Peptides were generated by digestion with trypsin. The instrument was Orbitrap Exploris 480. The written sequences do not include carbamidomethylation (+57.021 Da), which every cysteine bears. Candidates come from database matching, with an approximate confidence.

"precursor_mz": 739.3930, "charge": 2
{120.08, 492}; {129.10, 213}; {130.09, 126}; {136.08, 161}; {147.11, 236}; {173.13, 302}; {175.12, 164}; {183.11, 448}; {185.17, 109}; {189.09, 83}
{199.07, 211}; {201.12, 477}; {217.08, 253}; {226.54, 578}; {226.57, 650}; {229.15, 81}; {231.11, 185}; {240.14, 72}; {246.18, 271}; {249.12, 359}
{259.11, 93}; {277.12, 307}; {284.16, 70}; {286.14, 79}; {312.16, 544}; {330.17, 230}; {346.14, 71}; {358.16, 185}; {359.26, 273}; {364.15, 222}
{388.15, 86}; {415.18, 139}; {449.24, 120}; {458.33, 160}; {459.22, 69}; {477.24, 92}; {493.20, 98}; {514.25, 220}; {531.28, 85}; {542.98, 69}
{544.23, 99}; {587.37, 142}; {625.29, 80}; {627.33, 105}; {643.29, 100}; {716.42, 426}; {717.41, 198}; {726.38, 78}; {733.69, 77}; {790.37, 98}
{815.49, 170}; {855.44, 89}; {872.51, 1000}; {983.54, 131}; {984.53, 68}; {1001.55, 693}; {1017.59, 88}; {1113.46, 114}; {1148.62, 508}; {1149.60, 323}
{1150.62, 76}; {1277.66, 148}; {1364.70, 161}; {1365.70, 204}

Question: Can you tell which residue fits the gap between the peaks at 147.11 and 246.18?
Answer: Gap: 99.07 | Match: valine (V) | Residue mass: 99.07

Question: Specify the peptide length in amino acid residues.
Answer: A total of 13 residues.

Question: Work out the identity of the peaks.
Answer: 147.11 [y1 +K]; 246.18 [y2 +V]; 359.26 [y3 +I]; 458.33 [y4 +V]; 587.37 [y5 +E]; 716.42 [y6 +E]; 815.49 [y7 +V]; 872.51 [y8 +G]; 1001.55 [y9 +E]; 1148.62 [y10 +F]; 1277.66 [y11 +E]; 1364.70 [y12 +S]; 201.12 [b2 +LS]; 330.17 [b3 +E]; 477.24 [b4 +F]; 129.10 [y1-18]; 130.09 [y1-17]; 229.15 [y2-17]; 983.54 [y9-18]; 984.53 [y9-17]; 183.11 [b2-18]; 312.16 [b3-18]; 459.22 [b4-18]; 173.13 [a2]; 449.24 [a4]; 189.09 [int. SE-28]; 199.07 [int. SE-18]; 217.08 [int. SE]; 249.12 [int. EF-28]; 259.11 [int. EF-18]; 277.12 [int. EF]; 286.14 [int. EGV]; 346.14 [int. SEF-18]; 358.16 [int. VEE]; 364.15 [int. SEF]; 415.18 [int. EGVE]; 493.20 [int. SEFE]; 120.08 [imm. F]; 1365.70 [y12 13C]

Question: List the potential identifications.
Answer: LSEFEGVEEVIVK (secure, 99%)

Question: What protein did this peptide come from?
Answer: HD domain-containing protein (CBS1_04265, A0ABX5QRE7), residues 220 to 232.